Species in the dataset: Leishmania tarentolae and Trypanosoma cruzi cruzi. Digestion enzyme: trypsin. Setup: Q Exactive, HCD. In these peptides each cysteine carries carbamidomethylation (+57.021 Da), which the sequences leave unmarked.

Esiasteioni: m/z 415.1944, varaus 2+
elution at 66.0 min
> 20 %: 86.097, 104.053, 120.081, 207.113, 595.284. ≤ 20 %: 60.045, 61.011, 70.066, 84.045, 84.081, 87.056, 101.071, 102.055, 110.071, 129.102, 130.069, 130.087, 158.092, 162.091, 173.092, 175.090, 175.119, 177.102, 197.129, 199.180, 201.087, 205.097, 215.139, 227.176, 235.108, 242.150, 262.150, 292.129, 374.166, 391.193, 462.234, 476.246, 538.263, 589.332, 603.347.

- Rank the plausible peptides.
  #1 SFGFSER, fairly confident

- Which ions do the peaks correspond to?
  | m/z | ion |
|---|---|
| 175.119 | y1+ |
| 391.193 | y3+ |
| 538.263 | y4+ |
| 595.284 | y5+ |
| 235.108 | b2+ |
| 292.129 | b3+ |
| 158.092 | y1-NH3+ |
| 374.166 | y3-NH3+ |
| 60.045 | a1+ |
| 207.113 | a2+ |
| 177.102 | internal FG-CO |
| 205.097 | internal FG |
| 84.045 | imm E-H2O |
| 102.055 | imm E |
| 120.081 | imm F |